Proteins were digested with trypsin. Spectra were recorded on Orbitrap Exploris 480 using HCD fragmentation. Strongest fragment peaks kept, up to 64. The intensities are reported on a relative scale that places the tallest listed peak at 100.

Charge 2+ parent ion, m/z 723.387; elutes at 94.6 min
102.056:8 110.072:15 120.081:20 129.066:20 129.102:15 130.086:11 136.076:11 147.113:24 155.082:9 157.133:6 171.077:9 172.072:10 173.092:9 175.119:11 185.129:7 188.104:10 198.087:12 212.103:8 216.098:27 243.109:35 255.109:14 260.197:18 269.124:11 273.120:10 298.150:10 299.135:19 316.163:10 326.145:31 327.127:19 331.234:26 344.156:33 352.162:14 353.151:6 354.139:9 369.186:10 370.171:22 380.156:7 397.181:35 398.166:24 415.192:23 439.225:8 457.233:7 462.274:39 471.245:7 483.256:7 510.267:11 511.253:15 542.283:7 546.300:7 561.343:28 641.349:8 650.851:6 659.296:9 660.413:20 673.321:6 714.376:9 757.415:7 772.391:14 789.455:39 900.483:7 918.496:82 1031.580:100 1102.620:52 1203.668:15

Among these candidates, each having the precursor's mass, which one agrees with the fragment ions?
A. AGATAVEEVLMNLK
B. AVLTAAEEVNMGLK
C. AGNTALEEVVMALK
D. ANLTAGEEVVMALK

C, which is AGNTALEEVVMALK.

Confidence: 99%
Fragment annotation: 147.113: y1, 260.197: y2, 331.234: y3, 462.274: y4, 561.343: y5, 660.413: y6, 789.455: y7, 918.496: y8, 1031.580: y9, 1102.620: y10, 1203.668: y11, 129.066: b2, 243.109: b3, 344.156: b4, 415.192: b5, 129.102: y1-H2O, 130.086: y1-NH3, 900.483: y8-H2O, 650.851: y12-NH3²⁺, 326.145: b4-H2O, 327.127: b4-NH3, 397.181: b5-H2O, 398.166: b5-NH3, 510.267: b6-H2O, 511.253: b6-NH3, 316.163: a4, 714.376: precursor-H2O²⁺, 155.082: int(TA-H2O), 157.133: int(AL-CO), 172.072: int(GN), 173.092: int(TA), 185.129: int(AL), 188.104: int(NT-CO), 198.087: int(NT-H2O), 216.098: int(NT), 255.109: int(GNT-H2O), 273.120: int(GNT), 471.245: int(LEEV), 102.056: imm E